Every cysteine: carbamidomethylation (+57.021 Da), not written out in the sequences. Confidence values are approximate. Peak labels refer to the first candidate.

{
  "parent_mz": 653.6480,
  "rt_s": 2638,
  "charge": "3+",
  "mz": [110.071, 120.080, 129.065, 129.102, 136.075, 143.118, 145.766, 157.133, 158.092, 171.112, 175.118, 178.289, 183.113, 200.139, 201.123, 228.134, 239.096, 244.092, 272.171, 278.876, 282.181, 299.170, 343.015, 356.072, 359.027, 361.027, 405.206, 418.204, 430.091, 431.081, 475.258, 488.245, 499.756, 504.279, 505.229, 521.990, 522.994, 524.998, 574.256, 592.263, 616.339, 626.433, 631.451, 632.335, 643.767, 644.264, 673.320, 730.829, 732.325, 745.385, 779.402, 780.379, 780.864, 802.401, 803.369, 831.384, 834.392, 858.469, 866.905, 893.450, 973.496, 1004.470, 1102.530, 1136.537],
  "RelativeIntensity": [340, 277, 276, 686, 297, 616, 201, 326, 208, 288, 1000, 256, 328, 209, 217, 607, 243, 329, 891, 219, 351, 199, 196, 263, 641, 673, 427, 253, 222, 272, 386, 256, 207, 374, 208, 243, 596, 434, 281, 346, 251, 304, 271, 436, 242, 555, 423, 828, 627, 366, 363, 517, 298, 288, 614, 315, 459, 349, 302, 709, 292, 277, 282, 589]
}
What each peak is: b2 at 129.065 | y1-NH3 at 158.092 | y1 at 175.118 | a3 at 200.139 | b3 at 228.134 | y2 at 272.171 | b4 at 299.170 | y4 at 488.245 | y5 at 616.339 | y11^2+ at 673.320 | y12^2+ at 730.829 | y6 at 745.385 | y7 at 858.469 | y8 at 973.496 | y9 at 1102.530
Sequence: AGVATVDDQEDIEKSEPR
Confidence in the match: near certain, 99%
Share of listed intensity explained: 26% | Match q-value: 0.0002

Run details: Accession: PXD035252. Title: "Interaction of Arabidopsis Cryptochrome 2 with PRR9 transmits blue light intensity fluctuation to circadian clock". The sample originates from Arabidopsis thaliana. Recorded for this sample: genotype: PRR9:PRR9-GFP transgenic; material: seedlings; treatment: blue light 40 µmol m-2 s-1; time: 5 h blue light from ZT0 (ZT5); medium: MS medium with 3% sucrose; extract: GFP-Trap immunoprecipitation of PRR9-GFP, on-bead trypsin digest. Protease used: trypsin. MS2 spectra: HCD, acquired on Orbitrap Fusion Lumos.